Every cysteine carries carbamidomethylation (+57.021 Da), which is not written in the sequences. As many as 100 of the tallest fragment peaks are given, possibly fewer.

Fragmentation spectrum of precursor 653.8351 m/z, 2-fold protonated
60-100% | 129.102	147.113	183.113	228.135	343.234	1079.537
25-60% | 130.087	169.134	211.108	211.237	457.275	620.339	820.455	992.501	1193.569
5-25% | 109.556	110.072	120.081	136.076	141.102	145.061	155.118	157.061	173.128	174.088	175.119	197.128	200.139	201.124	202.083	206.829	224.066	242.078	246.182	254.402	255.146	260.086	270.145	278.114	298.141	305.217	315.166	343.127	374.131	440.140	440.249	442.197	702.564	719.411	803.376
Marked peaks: 129.102 is y_1-H2O | 130.087 is y_1-NH3 | 136.076 is immonium Y | 145.061 is internal SG | 147.113 is y_1 | 169.134 is internal PV-CO | 173.128 is internal TV-CO | 174.088 is internal NS-CO | 183.113 is internal TV-H2O | 197.128 is internal PV | 200.139 is a_2 | 201.124 is internal TV | 202.083 is internal NS | 211.108 is b_2-NH3 | 228.135 is b_2 | 242.078 is internal SGD-H2O | 246.182 is y_2 | 260.086 is internal SGD | 278.114 is internal YN | 298.141 is b_3-NH3 | 315.166 is b_3 | 343.234 is y_3 | 374.131 is internal NSGD | 440.249 is y_4-NH3 | 457.275 is y_4 | 620.339 is y_5 | 719.411 is y_6 | 820.455 is y_7 | 992.501 is y_9 | 1079.537 is y_10 | 1193.569 is y_11
Peptide matches:
1. INSGDTVYNPVK - 0.99
Formula: C57H91N15O20
Mass error: -0.6 ppm
Matched intensity: 81%
Backbone bonds with an ion: 10 of 11
Neutral mass: 1305.656 Da
Stretches of unproven order: G4-D5

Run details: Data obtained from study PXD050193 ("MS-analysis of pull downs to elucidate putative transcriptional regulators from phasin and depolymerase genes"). Biological source: Cupriavidus necator H16. Biotinylated promoter DNA on streptavidin magnetic beads pulled down proteins from French-press lysates. Eluates were separated by SDS-PAGE, then in-gel reduced, alkylated and trypsin-digested, and desalted on C18 StageTips. Analysis used a 50 cm C18 nanoLC column on a Q Exactive HF, DDA top10 HCD. Recorded for this sample: strain: Re2058/pCB113 (derived from H16); material: promoter pull-down eluate from crude protein extract; medium: mineral salts medium with canola oil and urea; treatment: promoter DNA pull-down. The proteins were cleaved with trypsin. Instrument = Q Exactive HF. Multiply charged fragments may be listed at their singly charged m/z, since the data were charge-deconvoluted.